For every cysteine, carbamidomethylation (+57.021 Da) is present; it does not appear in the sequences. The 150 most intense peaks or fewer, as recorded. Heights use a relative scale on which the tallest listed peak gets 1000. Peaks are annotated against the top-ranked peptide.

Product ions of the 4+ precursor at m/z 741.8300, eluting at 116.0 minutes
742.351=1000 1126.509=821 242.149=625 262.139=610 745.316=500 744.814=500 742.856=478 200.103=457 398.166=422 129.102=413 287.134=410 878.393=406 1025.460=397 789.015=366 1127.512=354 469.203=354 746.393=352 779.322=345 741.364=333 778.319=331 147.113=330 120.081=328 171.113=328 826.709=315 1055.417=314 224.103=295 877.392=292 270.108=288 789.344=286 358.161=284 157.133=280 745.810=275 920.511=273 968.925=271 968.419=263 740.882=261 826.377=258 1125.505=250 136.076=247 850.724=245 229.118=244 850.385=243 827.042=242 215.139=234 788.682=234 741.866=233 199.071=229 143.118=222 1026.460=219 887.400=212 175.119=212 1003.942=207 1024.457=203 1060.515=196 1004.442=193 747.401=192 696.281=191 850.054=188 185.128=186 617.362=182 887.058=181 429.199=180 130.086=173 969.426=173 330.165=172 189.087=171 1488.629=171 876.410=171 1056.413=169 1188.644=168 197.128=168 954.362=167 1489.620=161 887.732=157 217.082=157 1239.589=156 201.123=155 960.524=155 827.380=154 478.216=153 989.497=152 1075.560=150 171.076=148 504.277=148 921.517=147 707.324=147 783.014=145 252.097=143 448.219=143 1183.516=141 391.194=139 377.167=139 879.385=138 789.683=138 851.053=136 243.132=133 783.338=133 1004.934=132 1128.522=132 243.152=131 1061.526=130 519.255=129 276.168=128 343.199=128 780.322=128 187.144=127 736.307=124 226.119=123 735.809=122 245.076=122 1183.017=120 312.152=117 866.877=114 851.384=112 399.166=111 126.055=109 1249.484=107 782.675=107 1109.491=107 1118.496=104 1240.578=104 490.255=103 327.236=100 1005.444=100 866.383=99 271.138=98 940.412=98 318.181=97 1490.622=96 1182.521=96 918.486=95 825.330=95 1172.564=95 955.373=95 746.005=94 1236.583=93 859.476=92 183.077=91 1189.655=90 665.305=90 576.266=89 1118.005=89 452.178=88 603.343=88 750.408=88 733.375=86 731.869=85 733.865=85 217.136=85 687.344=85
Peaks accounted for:
m/z 120.081: Imm-F
m/z 129.102: y1-H2O
m/z 130.086: y1-NH3
m/z 147.113: y1
m/z 189.087: y3++
m/z 199.071: b2-H2O
m/z 200.103: int(AAG)
m/z 217.082: b2
m/z 242.149: int(LAG)
m/z 243.152: int(LAG) iso1
m/z 262.139: y2
m/z 270.108: b3-H2O
m/z 271.138: int(AQA)
m/z 287.134: int(SAQ)
m/z 358.161: int(IED)
m/z 377.167: y3
m/z 391.194: int(FKD)
m/z 398.166: y10+++
m/z 429.199: int(AIED)
m/z 448.219: int(GFKD)
m/z 469.203: b5-H2O
m/z 478.216: y4
m/z 696.281: y6
m/z 707.324: y20+++
m/z 735.809: y14-H2O++
m/z 736.307: y14-NH3++
m/z 744.814: y14++
m/z 745.316: y14++ iso1
m/z 788.682: y22+++
m/z 789.015: y22+++ iso1
m/z 789.344: y22+++ iso2
m/z 789.683: y22+++ iso3
m/z 825.330: y7
m/z 826.377: y23+++
m/z 826.709: y23+++ iso1
m/z 827.042: y23+++ iso2
m/z 827.380: y23+++ iso3
m/z 850.054: y24+++
m/z 850.385: y24+++ iso1
m/z 850.724: y24+++ iso2
m/z 851.053: y24+++ iso3
m/z 866.383: y16++
m/z 866.877: y16++ iso1
m/z 954.362: y8
m/z 955.373: y8 iso1
m/z 968.419: y18++
m/z 968.925: y18++ iso1
m/z 969.426: y18++ iso2
m/z 1003.942: y19++
m/z 1004.442: y19++ iso1
m/z 1055.417: y9
m/z 1056.413: y9 iso1
m/z 1109.491: y21-NH3++
m/z 1118.005: y21++
m/z 1125.505: b22-H2O++
m/z 1182.521: y22++
m/z 1183.017: y22++ iso1
m/z 1183.516: y22++ iso2
m/z 1249.484: y11
m/z 1488.629: y14
m/z 1489.620: y14 iso1
m/z 1490.622: y14 iso2
Top candidate: ESAQAIEDLAGFKDPAAGHTEESMTDDK isolated at M+1
ID confidence: good
PTMs: none; Formula: C123H191N33O50S; Intensity explained: 46%; Measured neutral mass: 2963.291 Da (M+1 peak)

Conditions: Species of origin: Homo sapiens. Conditions of this sample: run type: fraction series; strain: HEK293; material: cells; dose: 250 µg peptide; fraction: 02. Protein cleavage by trypsin. Dissociation method: HCD.